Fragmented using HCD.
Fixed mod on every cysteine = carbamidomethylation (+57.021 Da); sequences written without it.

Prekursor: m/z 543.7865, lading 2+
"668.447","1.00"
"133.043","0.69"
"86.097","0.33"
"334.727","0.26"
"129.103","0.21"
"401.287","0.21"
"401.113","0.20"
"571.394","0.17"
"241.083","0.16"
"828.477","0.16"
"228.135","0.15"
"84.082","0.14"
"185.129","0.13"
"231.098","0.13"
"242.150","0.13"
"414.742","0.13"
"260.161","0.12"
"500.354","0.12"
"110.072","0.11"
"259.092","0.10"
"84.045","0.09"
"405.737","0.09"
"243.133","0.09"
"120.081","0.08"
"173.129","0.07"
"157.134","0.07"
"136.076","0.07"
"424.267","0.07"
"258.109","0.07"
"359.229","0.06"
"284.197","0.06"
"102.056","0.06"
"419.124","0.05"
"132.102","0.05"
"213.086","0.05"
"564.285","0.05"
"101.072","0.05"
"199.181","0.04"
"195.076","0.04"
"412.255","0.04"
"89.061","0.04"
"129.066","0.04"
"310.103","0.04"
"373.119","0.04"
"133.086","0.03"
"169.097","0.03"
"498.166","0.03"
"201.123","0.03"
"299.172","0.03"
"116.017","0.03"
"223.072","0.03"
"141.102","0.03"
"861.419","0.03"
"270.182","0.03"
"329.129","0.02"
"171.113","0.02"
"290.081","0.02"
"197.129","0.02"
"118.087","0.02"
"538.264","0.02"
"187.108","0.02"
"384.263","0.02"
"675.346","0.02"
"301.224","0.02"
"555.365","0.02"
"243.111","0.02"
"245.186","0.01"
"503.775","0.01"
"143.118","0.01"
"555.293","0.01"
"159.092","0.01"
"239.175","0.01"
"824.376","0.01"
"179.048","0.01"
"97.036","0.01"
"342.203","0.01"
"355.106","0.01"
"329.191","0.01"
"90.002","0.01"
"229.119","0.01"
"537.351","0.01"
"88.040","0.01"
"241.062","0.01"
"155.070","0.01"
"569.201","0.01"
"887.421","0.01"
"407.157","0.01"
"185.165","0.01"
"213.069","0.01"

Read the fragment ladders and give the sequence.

Taking the precursor at m/z 543.7865 with its charge of 2+, we get a neutral mass of 1085.558 Da.

Stepping through the y ions from the C-terminus, beginning from water plus a proton (19.018):
y1 132.102: +113.084 = L/I
y2 245.186: +113.084 = L/I
y3 401.287: +156.101 = R
y4 500.354: +99.067 = V
y5 571.394: +71.040 = A
y6 668.447: +97.053 = P
y7 828.477: +160.030 = C(+57.02)
MH+ exceeds the last y ion by 258.09, corresponding to possibly E + E

b series, read from the N-terminus, starting from a proton (1.007):
b2 259.092: +258.085 = possibly E + E
b3 419.124: +160.032 = C(+57.02)

Reading, N- to C-terminus: <gap 258.085>CPAVRLL (unresolved stretches are given as masses). Leu and Ile weigh the same, so both are written L.

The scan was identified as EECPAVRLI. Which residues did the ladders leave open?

258.085 Da is EE, whose residues add up to 258.085.
Calculated mass 1085.554 Da; observed 1085.558 Da.

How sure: 99%
Identified fragments: 668.45: y6, 133.04: imm C(cam), 86.10: imm L/I, 334.73: y6^2+, 401.29: y3, 401.11: b3-H2O, 571.39: y5, 241.08: b2-H2O, 828.48: y7, 231.10: a2, 414.74: y7^2+, 500.35: y4, 259.09: b2, 84.05: imm E-H2O, 424.27: PAVR internal, 102.06: a1, 419.12: b3, 132.10: y1, 169.10: PA internal, 498.17: b4-H2O, 141.10: PA-CO internal, 329.13: CPA internal, 171.11: AV internal, 290.08: EC internal, 384.26: y3-NH3, 245.19: y2, 143.12: AV-CO internal, 824.38: b7-H2O, 537.35: PAVRL internal, 569.20: b5-H2O